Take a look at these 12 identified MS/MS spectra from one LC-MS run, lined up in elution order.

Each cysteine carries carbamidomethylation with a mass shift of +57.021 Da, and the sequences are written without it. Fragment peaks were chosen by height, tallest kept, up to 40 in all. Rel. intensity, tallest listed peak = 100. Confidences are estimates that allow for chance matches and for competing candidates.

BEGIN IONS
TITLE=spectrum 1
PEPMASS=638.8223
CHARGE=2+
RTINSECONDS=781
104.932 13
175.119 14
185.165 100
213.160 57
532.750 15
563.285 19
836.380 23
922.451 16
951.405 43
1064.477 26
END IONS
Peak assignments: y(1) +R = 175.119 | y(5) = 563.285 | y(8) +SAD = 836.380 | y(9) +D = 951.405 | y(10)^2 +I = 532.750 | b(2) +VI = 213.160 | a(2) = 185.165
Peptide call: VIIDSADGHGHR (0.90)
Mods: none; Monoisotopic mass: 1275.6320 Da

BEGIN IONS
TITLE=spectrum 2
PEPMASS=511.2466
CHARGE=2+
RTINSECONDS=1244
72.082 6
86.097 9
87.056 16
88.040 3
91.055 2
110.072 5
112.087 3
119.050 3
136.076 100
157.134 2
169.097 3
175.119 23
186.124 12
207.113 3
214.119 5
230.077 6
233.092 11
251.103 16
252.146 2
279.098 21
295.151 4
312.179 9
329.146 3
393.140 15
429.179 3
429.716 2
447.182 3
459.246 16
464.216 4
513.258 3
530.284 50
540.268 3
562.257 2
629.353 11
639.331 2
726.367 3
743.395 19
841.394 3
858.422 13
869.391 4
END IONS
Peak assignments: y(1) +R = 175.119 | y(2) +H = 312.179 | y(3) +F = 459.246 | y(4) +A = 530.284 | y(5) +V = 629.353 | y(6) +N = 743.395 | y(7) +D = 858.422 | y(7)^2 = 429.716 | b(2) +YD = 279.098 | b(3) +N = 393.140 | y(2)-NH3 = 295.151 | y(4)-NH3 = 513.258 | y(6)-NH3 = 726.367 | y(7)-NH3 = 841.394 | a(2) = 251.103 | NV-CO internal = 186.124 | NV internal = 214.119 | DN internal = 230.077 | DNV internal = 329.146 | imm. V = 72.082 | imm. N = 87.056 | imm. D = 88.040 | imm. H = 110.072 | imm. R-NH3 = 112.087 | imm. Y = 136.076
Peptide call: YDNVAFHR (0.99)
Mods: none; Monoisotopic mass: 1020.4777 Da

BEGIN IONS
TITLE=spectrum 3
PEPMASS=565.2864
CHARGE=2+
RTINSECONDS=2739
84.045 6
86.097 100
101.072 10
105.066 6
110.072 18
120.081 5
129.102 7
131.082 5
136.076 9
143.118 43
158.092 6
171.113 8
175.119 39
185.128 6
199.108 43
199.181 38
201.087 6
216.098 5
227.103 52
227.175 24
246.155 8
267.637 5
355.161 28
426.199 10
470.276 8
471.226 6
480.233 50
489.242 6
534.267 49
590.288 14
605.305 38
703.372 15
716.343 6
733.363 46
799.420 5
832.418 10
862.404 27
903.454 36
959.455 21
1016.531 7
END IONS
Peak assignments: y(1) +R = 175.119 | y(4) +PFD = 534.267 | y(5) +A = 605.305 | y(6) +Q = 733.363 | y(7) +E = 862.404 | y(8) +P = 959.455 | y(8)^2 = 480.233 | b(2) +GL = 171.113 | y(1)-NH3 = 158.092 | y(6)-NH3 = 716.343 | y(8)-H2O^2 = 471.226 | a(2) = 143.118 | PE-CO internal = 199.108 | PE internal = 227.103 | PEQ internal = 355.161 | PEQA internal = 426.199 | imm. E-H2O = 84.045 | imm. L/I = 86.097 | imm. Q = 101.072 | imm. F = 120.081
Peptide call: GLPEQAPFDR (0.99)
Mods: none; Monoisotopic mass: 1128.5564 Da

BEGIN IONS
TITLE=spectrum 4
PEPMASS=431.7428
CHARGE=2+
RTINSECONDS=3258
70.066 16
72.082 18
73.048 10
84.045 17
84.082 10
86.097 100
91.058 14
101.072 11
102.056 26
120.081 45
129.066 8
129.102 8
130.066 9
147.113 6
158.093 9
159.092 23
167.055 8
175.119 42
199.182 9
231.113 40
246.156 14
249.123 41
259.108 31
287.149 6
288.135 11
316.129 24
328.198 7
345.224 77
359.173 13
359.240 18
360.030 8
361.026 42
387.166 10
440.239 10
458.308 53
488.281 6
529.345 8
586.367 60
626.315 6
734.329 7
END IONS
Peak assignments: y(1) +R = 175.119 | y(3) +GL = 345.224 | y(4) +I = 458.308 | y(5) +A = 529.345 | y(6) +G = 586.367 | y(1)-NH3 = 158.093 | y(3)-NH3 = 328.198 | b(2)-H2O = 259.108 | b(3)-H2O = 316.129 | b(4)-H2O = 387.166 | a(1) = 102.056 | a(2) = 249.123 | GA-CO internal = 101.072 | GA internal = 129.066 | imm. E-H2O = 84.045 | imm. L/I = 86.097 | imm. F = 120.081
Peptide call: EFGAIGLR (0.99)
Mods: none; Monoisotopic mass: 861.4709 Da

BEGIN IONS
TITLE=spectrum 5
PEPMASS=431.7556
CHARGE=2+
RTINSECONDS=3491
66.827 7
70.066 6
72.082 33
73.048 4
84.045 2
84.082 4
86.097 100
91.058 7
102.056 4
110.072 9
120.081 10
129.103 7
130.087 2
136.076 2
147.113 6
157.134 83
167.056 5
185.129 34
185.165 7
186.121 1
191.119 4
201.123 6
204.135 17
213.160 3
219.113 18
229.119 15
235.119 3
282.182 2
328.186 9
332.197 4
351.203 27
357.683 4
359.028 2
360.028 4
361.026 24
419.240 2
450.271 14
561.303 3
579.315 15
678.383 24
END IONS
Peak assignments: y(1) +K = 147.113 | y(2) +G = 204.135 | y(3) +F = 351.203 | y(4) +V = 450.271 | y(5) +E = 579.315 | y(6) +V = 678.383 | b(2) +AL = 185.129 | y(1)-H2O = 129.103 | y(1)-NH3 = 130.087 | y(5)-H2O = 561.303 | a(2) = 157.134 | LV-CO internal = 185.165 | VE-CO internal = 201.123 | LV internal = 213.160 | VE internal = 229.119 | VEV internal = 328.186 | imm. V = 72.082 | imm. E-H2O = 84.045 | imm. K-NH3 = 84.082 | imm. L/I = 86.097 | imm. E = 102.056 | imm. F = 120.081
Peptide call: ALVEVFGK (0.99)
Mods: none; Monoisotopic mass: 861.4960 Da

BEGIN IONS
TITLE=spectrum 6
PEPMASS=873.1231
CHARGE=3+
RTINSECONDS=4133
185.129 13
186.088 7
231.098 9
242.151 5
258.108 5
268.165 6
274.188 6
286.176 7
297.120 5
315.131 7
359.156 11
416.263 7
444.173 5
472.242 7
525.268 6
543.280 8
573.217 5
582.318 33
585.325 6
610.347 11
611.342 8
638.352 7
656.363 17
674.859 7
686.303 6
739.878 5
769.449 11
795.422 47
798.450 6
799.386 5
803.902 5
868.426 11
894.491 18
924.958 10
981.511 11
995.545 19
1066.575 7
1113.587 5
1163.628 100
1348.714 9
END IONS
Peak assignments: y(2) +VR = 274.188 | y(4) +AA = 416.263 | y(6) +GH = 610.347 | y(8) +GQ = 795.422 | y(9) +V = 894.491 | y(10) +T = 995.545 | y(11) +A = 1066.575 | y(12) +P = 1163.628 | y(12)^2 = 582.318 | y(14) +GQ = 1348.714 | y(14)^2 = 674.859 | y(16)^2 +EE = 803.902 | y(17)^2 +E = 868.426 | y(18)^2 +L = 924.958 | y(19)^2 +L = 981.511 | b(2) +AL = 185.129 | b(3) +T = 286.176 | b(5) +EQ = 543.280 | b(6) +L = 656.363 | b(7) +L = 769.449 | b(3)-H2O = 268.165 | b(5)-H2O = 525.268 | b(6)-H2O = 638.352 | GQ internal = 186.088 | TE internal = 231.098 | QL internal = 242.151 | EQ internal = 258.108 | EGQ-H2O internal = 297.120 | EGQ internal = 315.131 | TEQ internal = 359.156 | EEGQ internal = 444.173 | LTEQ internal = 472.242
Peptide call: ALTEQLLLEEEGQPATVGQGHAAVR (0.99)
Mods: none; Monoisotopic mass: 2616.3507 Da

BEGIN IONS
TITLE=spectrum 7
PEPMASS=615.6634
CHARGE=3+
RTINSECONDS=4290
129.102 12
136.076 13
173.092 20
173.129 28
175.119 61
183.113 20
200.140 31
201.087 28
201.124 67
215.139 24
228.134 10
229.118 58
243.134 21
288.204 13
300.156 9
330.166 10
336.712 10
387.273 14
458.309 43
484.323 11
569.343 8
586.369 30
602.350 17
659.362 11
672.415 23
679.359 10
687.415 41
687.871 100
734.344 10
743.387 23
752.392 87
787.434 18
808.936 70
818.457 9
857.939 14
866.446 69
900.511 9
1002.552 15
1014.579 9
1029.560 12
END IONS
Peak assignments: y(1) +R = 175.119 | y(5) = 672.415 | y(5)^2 = 336.712 | y(11)^2 = 659.362 | y(12)^2 +G = 687.871 | y(13)^2 +E = 752.392 | y(14)^2 +I = 808.936 | y(15)^2 +D = 866.446 | b(2) +ID = 229.118 | y(12)-NH3^2 = 679.359 | y(13)-H2O^2 = 743.387 | y(15)-NH3^2 = 857.939 | a(2) = 201.124 | TL internal = 215.139 | IE internal = 243.134 | IEG internal = 300.156 | TLD internal = 330.166
Peptide call: IDIEGNTTTLDEVIRR (0.99)
Mods: none; Monoisotopic mass: 1843.9640 Da

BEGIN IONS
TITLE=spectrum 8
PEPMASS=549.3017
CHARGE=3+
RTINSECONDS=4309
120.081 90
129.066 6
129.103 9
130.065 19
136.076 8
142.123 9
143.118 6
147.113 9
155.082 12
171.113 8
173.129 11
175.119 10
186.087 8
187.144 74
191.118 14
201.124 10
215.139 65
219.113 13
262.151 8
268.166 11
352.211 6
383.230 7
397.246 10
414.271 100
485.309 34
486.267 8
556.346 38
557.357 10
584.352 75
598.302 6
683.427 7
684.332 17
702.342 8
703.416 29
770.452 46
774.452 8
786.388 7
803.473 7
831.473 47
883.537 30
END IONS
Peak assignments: y(1) +K = 147.113 | y(4) +PGL = 414.271 | y(5) +A = 485.309 | y(6) +A = 556.346 | y(7) +F = 703.416 | y(7)^2 = 352.211 | y(8) +A = 774.452 | y(9) +G = 831.473 | b(2) +LT = 215.139 | b(8) = 702.342 | y(1)-H2O = 129.103 | y(4)-NH3 = 397.246 | b(8)-H2O = 684.332 | a(2) = 187.144 | AG internal = 129.066 | LG-CO internal = 143.118 | PG internal = 155.082 | LG internal = 171.113 | SL-CO internal = 173.129 | GQ internal = 186.087 | AF-CO internal = 191.118 | SL internal = 201.124 | AF internal = 219.113 | PGL internal = 268.166 | imm. F = 120.081
Peptide call: LTGSAGQSLGAFAAPGLK (0.99)
Mods: none; Monoisotopic mass: 1644.8835 Da

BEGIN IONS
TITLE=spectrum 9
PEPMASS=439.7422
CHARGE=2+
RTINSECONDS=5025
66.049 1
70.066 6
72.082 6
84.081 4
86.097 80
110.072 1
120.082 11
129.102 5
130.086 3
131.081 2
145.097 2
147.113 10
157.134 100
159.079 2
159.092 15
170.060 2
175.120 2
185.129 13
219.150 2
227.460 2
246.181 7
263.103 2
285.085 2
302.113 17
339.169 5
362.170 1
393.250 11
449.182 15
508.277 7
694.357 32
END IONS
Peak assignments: y(1) +K = 147.113 | y(2) +V = 246.181 | y(3) +F = 393.250 | y(4) +D = 508.277 | y(5) +W = 694.357 | b(2) +AI = 185.129 | y(1)-H2O = 129.102 | y(1)-NH3 = 130.086 | y(5)-NH3^2 = 339.169 | a(2) = 157.134 | DF internal = 263.103 | WD internal = 302.113 | DFV internal = 362.170 | WDF internal = 449.182 | imm. V = 72.082 | imm. K-NH3 = 84.081 | imm. L/I = 86.097 | imm. F = 120.082 | imm. W = 159.092
Peptide call: AIWDFVK (0.99)
Mods: none; Monoisotopic mass: 877.4698 Da

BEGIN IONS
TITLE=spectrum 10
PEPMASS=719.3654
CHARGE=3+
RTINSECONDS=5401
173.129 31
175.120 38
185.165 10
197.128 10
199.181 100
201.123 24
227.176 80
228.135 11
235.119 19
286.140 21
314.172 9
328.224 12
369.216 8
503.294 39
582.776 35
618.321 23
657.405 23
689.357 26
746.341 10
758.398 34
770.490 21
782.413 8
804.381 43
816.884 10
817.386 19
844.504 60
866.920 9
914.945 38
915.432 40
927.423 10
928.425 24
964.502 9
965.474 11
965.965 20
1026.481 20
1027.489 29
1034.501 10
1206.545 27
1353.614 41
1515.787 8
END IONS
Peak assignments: y(1) +R = 175.120 | y(5) = 503.294 | y(6) +D = 618.321 | y(7) +A = 689.357 | y(8) +D = 804.381 | y(10) +MV = 1034.501 | y(12) +GD = 1206.545 | y(13) +F = 1353.614 | y(16)^2 +AAH = 816.884 | y(18)^2 +PV = 914.945 | y(19)^2 +T = 965.474 | b(2) +IL = 227.176 | b(3) +T = 328.224 | a(2) = 199.181 | PV internal = 197.128 | VDA internal = 286.140 | TPVA internal = 369.216 | y(16)^2+i = 817.386
Peptide call: ILTPVAAHFGDMVDADASGLR (0.99)
Mods: none; Monoisotopic mass: 2155.0732 Da

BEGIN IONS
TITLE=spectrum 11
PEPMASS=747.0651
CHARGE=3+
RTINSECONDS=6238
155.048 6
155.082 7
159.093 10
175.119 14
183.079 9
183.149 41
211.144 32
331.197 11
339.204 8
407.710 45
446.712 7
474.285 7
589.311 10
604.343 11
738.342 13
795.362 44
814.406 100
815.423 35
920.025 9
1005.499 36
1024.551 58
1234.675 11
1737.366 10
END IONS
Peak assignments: y(3) +PSK = 331.197 | y(8) = 814.406 | y(8)^2 = 407.710 | y(10) +PL = 1024.551 | y(12) +PL = 1234.675 | b(8) = 738.342 | b(9) +G = 795.362 | b(11) +PL = 1005.499 | b(2)-H2O = 155.082 | PL-CO internal = 183.149 | PL internal = 211.144 | AGPL internal = 339.204
Peptide call: ATNDPPAAGPLPLPLPPMSAPSK (0.90)
Mods: none; Monoisotopic mass: 2238.1718 Da

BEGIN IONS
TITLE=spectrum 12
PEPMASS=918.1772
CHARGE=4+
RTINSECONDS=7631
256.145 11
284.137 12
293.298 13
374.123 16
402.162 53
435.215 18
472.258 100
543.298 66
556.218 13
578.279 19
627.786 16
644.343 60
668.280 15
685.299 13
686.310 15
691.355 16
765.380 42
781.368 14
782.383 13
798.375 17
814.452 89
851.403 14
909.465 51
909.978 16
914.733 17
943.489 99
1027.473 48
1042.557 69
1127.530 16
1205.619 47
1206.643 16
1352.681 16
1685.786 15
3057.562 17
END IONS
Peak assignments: y(4) = 472.258 | y(5) +A = 543.298 | y(6) +T = 644.343 | y(8) +GI = 814.452 | y(9) +E = 943.489 | y(10) +V = 1042.557 | y(11) +Y = 1205.619 | y(12) +F = 1352.681 | b(4) = 402.162 | b(6) +PW = 685.299 | b(7) +L = 798.375 | b(8)-H2O = 851.403 | PW-CO internal = 256.145 | PW internal = 284.137 | MNFY internal = 556.218
Peptide call: QDGTPWLAEGQAASDEELSSMNFYVEGITAPMPK (0.90)
Mods: none; Monoisotopic mass: 3668.6651 Da

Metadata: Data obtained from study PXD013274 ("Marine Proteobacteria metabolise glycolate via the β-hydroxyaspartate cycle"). The sample was sourced from Paracoccus denitrificans PD1222. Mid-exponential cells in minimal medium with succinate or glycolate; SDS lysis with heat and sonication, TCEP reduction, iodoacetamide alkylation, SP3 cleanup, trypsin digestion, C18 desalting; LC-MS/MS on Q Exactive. Experimental condition: strain: PD1222; material: cells; time: mid-exponential phase; extract: SDS lysate, tryptic peptides (SP3). The protease used was trypsin. Spectra were acquired on Q Exactive.